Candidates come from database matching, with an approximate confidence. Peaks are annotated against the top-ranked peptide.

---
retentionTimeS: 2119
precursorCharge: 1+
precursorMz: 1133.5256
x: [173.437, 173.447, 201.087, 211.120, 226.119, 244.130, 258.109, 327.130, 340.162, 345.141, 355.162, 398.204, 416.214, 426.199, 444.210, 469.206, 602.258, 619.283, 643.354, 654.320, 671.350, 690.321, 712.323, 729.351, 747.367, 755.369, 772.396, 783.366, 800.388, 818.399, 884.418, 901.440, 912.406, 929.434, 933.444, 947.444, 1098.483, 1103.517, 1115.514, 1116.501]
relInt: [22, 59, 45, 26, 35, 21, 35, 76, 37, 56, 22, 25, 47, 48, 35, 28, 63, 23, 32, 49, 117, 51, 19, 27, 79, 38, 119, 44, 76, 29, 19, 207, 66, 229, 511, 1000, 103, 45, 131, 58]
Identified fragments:
619.283 → y4
690.321 → y5
933.444 → y8
201.087 → b2
258.109 → b3
345.141 → b4
444.210 → b5
671.350 → b7
800.388 → b8
929.434 → b9
426.199 → b5-18
654.320 → b7-17
783.366 → b8-17
912.406 → b9-17
416.214 → a5
643.354 → a7
772.396 → a8
901.440 → a9
1115.514 → precursor-18
1116.501 → precursor-17
226.119 → int GSV-18
244.130 → int GSV
Match: AEGSVAREEW
Chance of being right: 0.99
Close rivals: none in contention
Modifications: none
Chemical formula: C48H72N14O18
Mass error: +3.0 ppm
Cleavages seen: 8 of 9
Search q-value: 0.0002
From protein: N-alpha-acetyltransferase 20 (NAA20, P61599)
Taxon: Homo sapiens
Precursor neutral mass: 1132.518 Da
Stretches of unproven order: A1-E2

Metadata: Organism of origin: Homo sapiens. Measurement was carried out with no protease digestion. Spectrometer: Orbitrap Fusion.